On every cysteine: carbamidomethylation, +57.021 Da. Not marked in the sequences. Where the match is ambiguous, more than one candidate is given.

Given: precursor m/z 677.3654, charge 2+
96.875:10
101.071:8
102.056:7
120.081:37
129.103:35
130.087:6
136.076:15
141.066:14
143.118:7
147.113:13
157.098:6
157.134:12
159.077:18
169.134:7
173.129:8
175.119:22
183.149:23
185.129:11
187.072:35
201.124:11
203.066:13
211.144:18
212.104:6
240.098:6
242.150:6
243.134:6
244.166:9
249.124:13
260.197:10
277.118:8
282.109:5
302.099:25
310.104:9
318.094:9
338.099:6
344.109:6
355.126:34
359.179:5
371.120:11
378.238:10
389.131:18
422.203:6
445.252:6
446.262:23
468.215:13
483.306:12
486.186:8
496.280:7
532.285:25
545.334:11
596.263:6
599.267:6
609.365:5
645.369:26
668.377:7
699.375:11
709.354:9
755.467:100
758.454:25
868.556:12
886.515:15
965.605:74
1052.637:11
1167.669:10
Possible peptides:
#1 ADDSPLPLVGELK: almost certain, 99%
Theoretical neutral mass: 1352.7187 Da; Precursor error: -1.8 ppm; Share of listed intensity explained: 56%; Backbone bonds with an ion: 9 of 12; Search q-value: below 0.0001; Measured neutral mass: 1352.716 Da; Stretches of unproven order: A1-D2, P7-L8, G10-E11
Peak labels:
102.056	Imm-E
129.103	y1-H2O
130.087	y1-NH3
147.113	y1
157.098	int. VG
159.077	a2
183.149	int. PL-CO
187.072	b2
203.066	int. DS
211.144	int. PL
243.134	int. EL
260.197	y2
302.099	b3
318.094	int. DDS
371.120	b4-H2O
378.238	y7(2+)
389.131	b4
446.262	y4
483.306	y9(2+)
486.186	b5
496.280	int. PLVGE
545.334	y5
599.267	b6
609.365	int. PLVGEL
755.467	y7
868.556	y8
965.605	y9
1052.637	y10
1167.669	y11

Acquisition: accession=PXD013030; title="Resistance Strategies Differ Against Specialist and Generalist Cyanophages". Experimental condition: organism: Synechococcus; treatment: cyanophage infection. Proteins were proteolysed with trypsin. Run on Q Exactive, fragmented with HCD.